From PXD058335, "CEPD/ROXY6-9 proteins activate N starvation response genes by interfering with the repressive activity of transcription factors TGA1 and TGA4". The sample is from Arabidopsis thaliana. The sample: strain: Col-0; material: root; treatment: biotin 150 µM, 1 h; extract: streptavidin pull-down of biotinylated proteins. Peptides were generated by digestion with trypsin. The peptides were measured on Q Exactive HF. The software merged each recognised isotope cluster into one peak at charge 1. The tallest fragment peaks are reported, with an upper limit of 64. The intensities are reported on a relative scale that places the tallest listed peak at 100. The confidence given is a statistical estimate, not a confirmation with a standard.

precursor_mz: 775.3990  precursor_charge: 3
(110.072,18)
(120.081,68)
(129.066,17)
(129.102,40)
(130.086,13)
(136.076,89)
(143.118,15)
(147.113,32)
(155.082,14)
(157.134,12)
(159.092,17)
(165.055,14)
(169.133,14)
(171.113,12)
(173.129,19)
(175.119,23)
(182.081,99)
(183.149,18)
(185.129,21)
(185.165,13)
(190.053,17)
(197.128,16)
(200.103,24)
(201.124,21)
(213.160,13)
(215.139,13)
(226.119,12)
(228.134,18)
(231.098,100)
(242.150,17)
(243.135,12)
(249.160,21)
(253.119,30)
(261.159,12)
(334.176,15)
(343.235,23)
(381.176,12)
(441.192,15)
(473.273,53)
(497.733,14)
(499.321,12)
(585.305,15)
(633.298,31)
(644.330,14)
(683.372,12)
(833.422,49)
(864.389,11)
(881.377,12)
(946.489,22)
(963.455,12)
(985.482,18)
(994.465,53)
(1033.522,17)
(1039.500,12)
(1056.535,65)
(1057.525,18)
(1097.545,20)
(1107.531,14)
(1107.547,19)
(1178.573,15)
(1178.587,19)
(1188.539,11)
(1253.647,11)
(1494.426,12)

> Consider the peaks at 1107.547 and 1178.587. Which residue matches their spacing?
The peaks are 71.040 apart, matching alanine (A) with residue mass 71.037.

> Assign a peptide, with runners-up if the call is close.
KNEQM(+15.99)YALLALSLSLC(+57.02)PQTK [confident]

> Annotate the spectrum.
y1-H2O = 129.10 | y1-NH3 = 130.09 | immonium Y = 136.08 | y1 = 147.11 | b2-NH3 = 226.12 | y4-H2O++ = 228.13 | b7++ = 441.19 | y4 = 473.27 | b8++ = 497.73 | y5 = 633.30 | y7 = 833.42 | b7 = 881.38 | y8 = 946.49 | b8 = 994.47 | y9 = 1033.52 | b9 = 1107.55 | b10 = 1178.59

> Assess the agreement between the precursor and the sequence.
theoretical_mz=775.4045; error=-7.1 ppm.